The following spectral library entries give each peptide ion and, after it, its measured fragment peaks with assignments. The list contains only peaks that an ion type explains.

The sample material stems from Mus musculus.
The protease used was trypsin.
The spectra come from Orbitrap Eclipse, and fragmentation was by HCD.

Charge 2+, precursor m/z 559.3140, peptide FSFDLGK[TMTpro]
    120.081 534 F immonium
    201.123 48 internal DL-CO
    207.113 249 a2+
    217.097 67 b2-H2O+
    229.119 25 internal DL
    235.108 230 b2+
    263.103 110 internal FD
    305.215 31 cleaved tag
    332.124 14 internal SFD-H2O
    350.135 182 internal SFD
    364.166 52 b3-H2O+
    376.187 15 internal FDL
    451.320 161 y1+
    463.219 14 internal SFDL
    479.193 16 b4-H2O+
    497.203 82 b4+
    508.342 1000 y2+
    621.426 341 y3+
    718.443 20 y4-H2O+
    736.453 265 y4+
    883.521 66 y5+
    970.553 29 y6+
Confidence: 99%

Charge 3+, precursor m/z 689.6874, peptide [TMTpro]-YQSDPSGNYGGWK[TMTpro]
    136.076 276 Y immonium
    159.091 223 W immonium
    167.081 65 internal PS-H2O
    185.092 73 internal PS
    278.114 49 internal NY
    305.214 176 cleaved tag
    310.690 50 y2-NH3++
    335.134 39 internal GNY
    356.156 129 internal PSGN
    440.282 56 a1+
    451.320 682 y1+
    468.278 284 b1+
    519.221 55 internal PSGNY
    596.336 179 b2+
    637.400 185 y2+
    683.369 76 b3+
    694.421 240 y3+
    751.442 431 y4+
    780.385 60 b4-H2O+
    798.396 1000 b4+
    1039.503 64 b7+
    1153.544 105 b8+
Confidence: 99%